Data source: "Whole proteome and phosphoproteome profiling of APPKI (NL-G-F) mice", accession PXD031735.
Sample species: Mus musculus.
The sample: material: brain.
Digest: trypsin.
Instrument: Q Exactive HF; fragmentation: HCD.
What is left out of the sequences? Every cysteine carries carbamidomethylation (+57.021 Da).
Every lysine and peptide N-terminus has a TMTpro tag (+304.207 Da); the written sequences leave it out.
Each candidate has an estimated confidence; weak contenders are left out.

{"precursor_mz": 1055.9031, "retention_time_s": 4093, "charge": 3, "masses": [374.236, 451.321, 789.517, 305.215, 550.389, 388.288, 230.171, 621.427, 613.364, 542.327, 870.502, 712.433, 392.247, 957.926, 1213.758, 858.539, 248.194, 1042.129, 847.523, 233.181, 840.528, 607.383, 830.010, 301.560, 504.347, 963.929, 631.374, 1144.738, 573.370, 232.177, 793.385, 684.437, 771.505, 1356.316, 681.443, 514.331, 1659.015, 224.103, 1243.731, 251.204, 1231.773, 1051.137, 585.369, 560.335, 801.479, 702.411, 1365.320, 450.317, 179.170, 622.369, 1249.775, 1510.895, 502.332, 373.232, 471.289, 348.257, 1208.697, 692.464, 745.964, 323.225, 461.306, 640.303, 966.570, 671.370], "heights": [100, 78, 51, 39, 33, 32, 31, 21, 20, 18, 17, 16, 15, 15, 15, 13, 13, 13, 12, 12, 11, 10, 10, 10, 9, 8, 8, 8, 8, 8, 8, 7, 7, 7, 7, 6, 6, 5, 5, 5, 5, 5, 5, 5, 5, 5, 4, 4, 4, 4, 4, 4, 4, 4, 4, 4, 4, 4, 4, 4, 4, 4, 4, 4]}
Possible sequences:
1) S(+79.97)PAAVKS(+79.97)PAEAKS(+79.97)PAAVK, 0.90
Modifications: phosphorylation on S1, phosphorylation on S7 and phosphorylation on S13
Chemical formula: C107[13C]28H232N25[15N]8O45P3
Intensity explained: 42%
Cleavages seen: 6 of 17
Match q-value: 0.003
Protein match: Neurofilament heavy polypeptide (Nefh, P19246)
Location: 721-738
What each peak is: 305.215 whole tag, 451.321 y1, 471.289 b2-H3PO4, 542.327 b3-H3PO4, 550.389 y2, 613.364 b4-H3PO4, 621.427 y3, 640.303 b3, 681.443 y8-H3PO4++, 692.464 y4, 712.433 b5-H3PO4, 745.964 y9-H3PO4++, 771.505 internal PAAVK, 789.517 y5, 801.479 internal PAEAK, 830.010 y11-H3PO4++, 858.539 y6-H3PO4, 1144.738 b6-H3PO4, 1659.015 y11-H3PO4